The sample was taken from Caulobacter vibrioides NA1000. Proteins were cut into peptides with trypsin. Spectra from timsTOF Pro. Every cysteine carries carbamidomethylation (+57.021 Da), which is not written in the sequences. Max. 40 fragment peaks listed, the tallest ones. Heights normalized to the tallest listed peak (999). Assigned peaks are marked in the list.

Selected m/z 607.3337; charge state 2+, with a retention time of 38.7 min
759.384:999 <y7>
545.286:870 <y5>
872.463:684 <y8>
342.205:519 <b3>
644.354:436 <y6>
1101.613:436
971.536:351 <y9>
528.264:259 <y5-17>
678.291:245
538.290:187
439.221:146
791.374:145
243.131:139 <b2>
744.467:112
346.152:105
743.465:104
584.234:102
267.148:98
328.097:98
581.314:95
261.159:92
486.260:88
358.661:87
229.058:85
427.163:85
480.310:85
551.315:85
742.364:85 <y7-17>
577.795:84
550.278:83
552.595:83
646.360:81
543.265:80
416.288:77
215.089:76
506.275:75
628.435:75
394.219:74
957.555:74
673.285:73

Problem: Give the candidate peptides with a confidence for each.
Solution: IEVLDVPAMAR
How sure: 0.99
Probably co-isolated: ISGDVDVLVLGK, charge 2, m/z 607.85; its peaks: 416.288 y4, 628.435 y6, 743.465 y7, 957.555 y9, 1101.613 y11